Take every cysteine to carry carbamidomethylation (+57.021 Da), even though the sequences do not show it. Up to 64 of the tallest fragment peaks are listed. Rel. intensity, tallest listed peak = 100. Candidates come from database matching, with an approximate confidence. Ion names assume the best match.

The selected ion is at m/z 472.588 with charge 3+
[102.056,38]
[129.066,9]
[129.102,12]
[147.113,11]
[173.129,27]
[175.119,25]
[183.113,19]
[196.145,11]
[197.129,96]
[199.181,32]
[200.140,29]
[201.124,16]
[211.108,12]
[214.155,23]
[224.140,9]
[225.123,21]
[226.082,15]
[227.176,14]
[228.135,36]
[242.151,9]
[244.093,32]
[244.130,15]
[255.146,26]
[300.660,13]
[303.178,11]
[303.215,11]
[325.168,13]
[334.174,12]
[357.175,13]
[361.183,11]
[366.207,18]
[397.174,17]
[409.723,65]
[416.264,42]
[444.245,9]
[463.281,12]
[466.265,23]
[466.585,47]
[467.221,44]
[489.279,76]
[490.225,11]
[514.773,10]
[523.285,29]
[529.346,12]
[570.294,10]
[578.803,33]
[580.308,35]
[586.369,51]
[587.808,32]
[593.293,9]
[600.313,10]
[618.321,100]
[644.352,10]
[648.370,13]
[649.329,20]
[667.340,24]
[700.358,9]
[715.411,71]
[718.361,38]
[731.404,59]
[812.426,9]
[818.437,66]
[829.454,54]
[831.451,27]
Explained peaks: 147.113 -> y1 +K | 303.215 -> y2 +R | 489.279 -> y4 +GE | 618.321 -> y5 +E | 731.404 -> y6 +L | 366.207 -> y6++ | 818.437 -> y7 +S | 409.723 -> y7++ | 466.265 -> y8++ +I | 523.285 -> y9++ +N | 587.808 -> y10++ +E | 644.352 -> y11++ +L | 242.151 -> b2 +QL | 129.102 -> y1-H2O | 600.313 -> y5-H2O | 300.660 -> y5-H2O++ | 514.773 -> y9-NH3++ | 578.803 -> y10-H2O++ | 224.140 -> b2-H2O | 225.123 -> b2-NH3 | 467.221 -> b4-H2O | 580.308 -> b5-H2O | 667.340 -> b6-H2O | 214.155 -> a2 | 466.585 -> p-H2O+++ | 173.129 -> int IS-CO | 183.113 -> int IS-H2O | 200.140 -> int NI-CO | 201.124 -> int IS | 226.082 -> int EN-H2O | 228.135 -> int NI | 244.093 -> int EN | 357.175 -> int LEN | 102.056 -> imm E
Leading candidate: QLENISLEGERK, probability 0.99
Chemical formula: C59H102N18O22
Calculated monoisotopic mass: 1414.7416 Da
Share of listed intensity explained: 59%
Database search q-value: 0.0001

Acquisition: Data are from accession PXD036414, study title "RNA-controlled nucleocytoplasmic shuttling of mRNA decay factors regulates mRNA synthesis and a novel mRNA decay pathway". The sample material stems from Saccharomyces cerevisiae. Sample conditions: treatment: anti-FLAG pull-down (bait Xrn1-FLAG); extract: SDS-PAGE in-gel tryptic digest. The proteins were cleaved with trypsin. For these measurements the instrument was Q Exactive and fragmentation was done by HCD.